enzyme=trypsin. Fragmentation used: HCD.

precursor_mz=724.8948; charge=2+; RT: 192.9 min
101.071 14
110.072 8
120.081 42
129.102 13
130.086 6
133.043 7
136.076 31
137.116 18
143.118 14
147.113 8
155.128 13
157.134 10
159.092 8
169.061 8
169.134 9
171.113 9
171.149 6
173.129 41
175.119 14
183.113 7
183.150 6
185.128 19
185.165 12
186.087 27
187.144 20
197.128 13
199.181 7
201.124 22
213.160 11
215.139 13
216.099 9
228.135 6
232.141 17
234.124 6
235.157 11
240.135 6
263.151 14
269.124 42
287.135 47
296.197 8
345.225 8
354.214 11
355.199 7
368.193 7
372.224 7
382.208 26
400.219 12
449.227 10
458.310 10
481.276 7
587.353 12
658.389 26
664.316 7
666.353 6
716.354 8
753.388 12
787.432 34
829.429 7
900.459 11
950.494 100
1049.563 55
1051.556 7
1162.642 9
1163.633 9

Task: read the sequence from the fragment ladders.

With m/z 724.8948 and charge 2+, the precursor has a neutral mass of 1447.775 Da.

Series: y; read from: C-terminus; start: water plus a proton (19.018):
y1 175.119: +156.101 = R
y2 232.141: +57.022 = G
y3 345.225: +113.084 = L/I
y4 458.310: +113.085 = L/I
y5 587.353: +129.043 = E
y6 658.389: +71.036 = A
y7 787.432: +129.043 = E
y8 950.494: +163.062 = Y
y9 1049.563: +99.069 = V
y10 1162.642: +113.079 = L/I
Last y ion to whole peptide (MH+): 286.14 = a stretch of undetermined residues

b ions in order from the N-terminus, measured from a proton (1.007):
b2 186.087: +185.080 = a gap, perhaps A + N, or G + Q
b3 287.135: +101.048 = T
b4 400.219: +113.084 = L/I

What the steps support is [185.080]TLVYEAELLGR; they leave the rest open. Mass does not tell L from I, so L stands for either.

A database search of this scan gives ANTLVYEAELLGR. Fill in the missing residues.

The gap of 185.080 is AN, calculated 185.080.
Its calculated mass is 1447.767 Da, and the precursor gives 1447.775.

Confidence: almost certain, 99%
Interpreted peaks:
136.076  immonium Y
143.118  int LG-CO
169.061  b2-NH3
171.113  int LG
175.119  y1
185.165  int LV-CO
186.087  b2
187.144  int TL-CO
197.128  int TL-H2O
213.160  int LV
215.139  int TL
216.099  int NT
232.141  y2
269.124  b3-H2O
287.135  b3
345.225  y3
372.224  a4
382.208  b4-H2O
400.219  b4
458.310  y4
481.276  b5-H2O
587.353  y5
658.389  y6
787.432  y7
950.494  y8
1049.563  y9
1162.642  y10